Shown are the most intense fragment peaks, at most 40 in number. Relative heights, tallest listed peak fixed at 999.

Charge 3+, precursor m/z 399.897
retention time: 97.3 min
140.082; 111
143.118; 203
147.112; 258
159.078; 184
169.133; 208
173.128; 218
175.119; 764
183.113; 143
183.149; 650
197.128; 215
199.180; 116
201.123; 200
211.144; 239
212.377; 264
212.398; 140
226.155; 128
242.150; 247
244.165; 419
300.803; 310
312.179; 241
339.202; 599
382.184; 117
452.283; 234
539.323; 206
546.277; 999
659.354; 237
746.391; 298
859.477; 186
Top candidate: PIQLSIFSHR (secure, 99%)
Mods: none; Elemental formula: C55H88N16O14; Calculated mass: 1196.6666 Da; Matched intensity: 69%; Cleavages seen: 7 of 9; Protein's organism: Rattus norvegicus
Fragment matches:
y4: 546.277
y1: 175.119
a2: 183.149
b3: 339.202
y6: 746.391
internal IQ: 242.150
y2: 312.179
b2: 211.144
y5: 659.354
b4: 452.283
internal LS-CO: 173.128
b5: 539.323
internal LS: 201.123
y7: 859.477
internal LS-H2O: 183.113
y3-NH3: 382.184

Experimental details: The analysed material came from Rattus norvegicus. Sample conditions: strain: Sprague-Dawley; material: liver; treatment: none (standard diet alone); dose: 0 mg/kg body weight; medium: standard diet; time: 12 weeks. Proteolytic enzyme: trypsin. MS/MS on Q Exactive, fragmentation by HCD.